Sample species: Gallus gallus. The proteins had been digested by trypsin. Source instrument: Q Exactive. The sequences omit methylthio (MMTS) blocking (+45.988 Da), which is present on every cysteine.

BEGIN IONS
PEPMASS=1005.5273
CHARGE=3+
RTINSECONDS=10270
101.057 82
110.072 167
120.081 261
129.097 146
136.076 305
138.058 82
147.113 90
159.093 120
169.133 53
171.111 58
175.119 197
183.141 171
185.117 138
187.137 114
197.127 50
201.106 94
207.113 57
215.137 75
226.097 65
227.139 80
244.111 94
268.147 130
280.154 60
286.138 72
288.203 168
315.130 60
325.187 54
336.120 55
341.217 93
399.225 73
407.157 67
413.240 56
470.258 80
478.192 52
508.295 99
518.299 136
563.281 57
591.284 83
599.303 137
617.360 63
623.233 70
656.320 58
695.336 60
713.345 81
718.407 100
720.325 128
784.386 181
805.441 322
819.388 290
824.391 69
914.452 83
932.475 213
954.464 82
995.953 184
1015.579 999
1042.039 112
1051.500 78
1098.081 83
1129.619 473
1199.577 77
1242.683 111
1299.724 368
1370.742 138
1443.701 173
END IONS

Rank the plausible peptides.
AYGDALEVIPSTLAENAGLNPISTVTELR [99%]

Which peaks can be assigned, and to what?
175.119 = y1; 288.203 = y2; 518.299 = y4; 617.360 = y5; 718.407 = y6; 805.441 = y7; 1015.579 = y9; 508.295 = y9(2+); 1129.619 = y10; 1299.724 = y12; 1042.039 = y20(2+); 407.157 = b4; 478.192 = b5; 591.284 = b6; 720.325 = b7; 819.388 = b8; 932.475 = b9; 914.452 = b9-18; 1199.577 = b12-18; 207.113 = a2; 563.281 = a6; 171.111 = internal-GL; 286.138 = internal-PST; 315.130 = internal-AEN; 325.187 = internal-LNP; 336.120 = internal-YGD; 399.225 = internal-IPST; 413.240 = internal-ALEV; 470.258 = internal-PSTLA; 599.303 = internal-PSTLAE; 136.076 = imm Y

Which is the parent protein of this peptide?
T-complex protein 1 subunit delta (CCT4, A0A8V0Z812), residues 450 to 478; the same sequence is also encoded elsewhere (other genes: 1).

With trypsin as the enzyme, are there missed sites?
No site was missed.

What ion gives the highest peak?
m/z 1015.579 corresponds to y9, i.e. the last 9 residues (PISTVTELR), charge 1+.

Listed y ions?
y1, y2, y4, y5, y6, y7, y9, y10, y12 and y20.